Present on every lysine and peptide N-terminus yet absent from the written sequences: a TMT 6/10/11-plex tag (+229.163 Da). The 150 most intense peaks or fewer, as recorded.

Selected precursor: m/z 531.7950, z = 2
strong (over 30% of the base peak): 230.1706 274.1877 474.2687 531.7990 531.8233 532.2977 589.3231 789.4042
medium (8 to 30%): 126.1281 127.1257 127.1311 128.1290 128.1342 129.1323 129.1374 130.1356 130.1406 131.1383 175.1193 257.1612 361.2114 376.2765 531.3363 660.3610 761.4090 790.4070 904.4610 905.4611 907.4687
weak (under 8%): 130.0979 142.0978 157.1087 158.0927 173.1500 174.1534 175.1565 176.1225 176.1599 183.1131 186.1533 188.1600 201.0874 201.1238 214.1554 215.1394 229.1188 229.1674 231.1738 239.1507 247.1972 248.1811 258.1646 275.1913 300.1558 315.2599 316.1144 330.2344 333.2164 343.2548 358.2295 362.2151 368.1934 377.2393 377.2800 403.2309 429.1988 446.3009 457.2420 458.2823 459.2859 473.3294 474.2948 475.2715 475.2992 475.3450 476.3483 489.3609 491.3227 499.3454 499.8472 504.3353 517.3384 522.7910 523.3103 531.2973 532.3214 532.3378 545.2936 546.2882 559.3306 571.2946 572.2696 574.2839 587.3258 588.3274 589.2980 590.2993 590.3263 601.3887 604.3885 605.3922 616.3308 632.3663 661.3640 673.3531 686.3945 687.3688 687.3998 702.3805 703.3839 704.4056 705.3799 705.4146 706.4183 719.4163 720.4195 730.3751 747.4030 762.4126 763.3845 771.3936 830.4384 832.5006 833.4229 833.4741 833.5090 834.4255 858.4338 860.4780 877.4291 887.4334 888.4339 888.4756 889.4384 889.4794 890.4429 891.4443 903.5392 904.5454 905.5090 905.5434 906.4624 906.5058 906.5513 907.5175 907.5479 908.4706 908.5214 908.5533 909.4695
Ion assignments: 126.1281 -> tag reporter; 127.1257 -> tag reporter; 127.1311 -> tag reporter; 128.1290 -> tag reporter; 128.1342 -> tag reporter; 129.1323 -> tag reporter; 129.1374 -> tag reporter; 130.1356 -> tag reporter; 130.1406 -> tag reporter; 131.1383 -> tag reporter; 157.1087 -> y1-H2O; 158.0927 -> y1-NH3; 175.1193 -> y1; 176.1225 -> y1 13C; 201.0874 -> internal AE; 201.1238 -> internal LD-CO; 229.1188 -> internal LD; 230.1706 -> whole tag; 231.1738 -> whole tag 13C; 257.1612 -> y2-NH3; 258.1646 -> y2-NH3 13C; 274.1877 -> y2; 275.1913 -> y2 13C; 300.1558 -> internal LDA; 316.1144 -> internal DAE; 333.2164 -> a1; 361.2114 -> b1; 362.2151 -> b1 13C; 403.2309 -> y3; 429.1988 -> internal LDAE; 446.3009 -> a2; 457.2420 -> y4-NH3; 474.2687 -> y4; 474.2948 -> b2; 475.2715 -> y4 13C; 475.2992 -> b2 13C; 522.7910 -> precursor-H2O++; 531.7990 -> precursor++; 532.2977 -> precursor++ 13C; 572.2696 -> y5-NH3; 589.2980 -> y5; 589.3231 -> b3; 590.2993 -> y5 13C; 590.3263 -> b3 13C; 632.3663 -> a4; 660.3610 -> b4; 661.3640 -> b4 13C; 702.3805 -> y6; 703.3839 -> y6 13C; 761.4090 -> a5; 762.4126 -> a5 13C; 771.3936 -> b5-H2O; 789.4042 -> b5; 790.4070 -> b5 13C; 860.4780 -> a6; 888.4756 -> b6; 889.4794 -> b6 13C
Best match: MLDAEVR (confidence 0.99)
Modified residues: only the fixed ones
Chemical formula: C42[13C]4H80N11[15N]O14S
Theoretical neutral mass: 1061.5742 Da
Intensity explained: 71%
Backbone bonds with an ion: 6 of 6
From protein: Phosphotransferase (Hex-C, Q9GTU5)
Location: 1-7
Neutral mass: 1061.575 Da

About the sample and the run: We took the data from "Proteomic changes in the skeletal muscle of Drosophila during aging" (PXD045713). The sample is from Drosophila melanogaster. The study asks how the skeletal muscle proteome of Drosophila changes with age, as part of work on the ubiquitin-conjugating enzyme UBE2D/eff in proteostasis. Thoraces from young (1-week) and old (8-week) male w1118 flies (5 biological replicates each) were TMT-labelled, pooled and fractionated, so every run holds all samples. Recorded for this sample: run type: fraction series; strain: w1118; material: thorax (skeletal muscle), male; mixed conditions: age 1 week and 8 weeks; fraction: 12. Proteins were cut into peptides with trypsin. Precursors were fragmented using HCD; instrument: Orbitrap Fusion.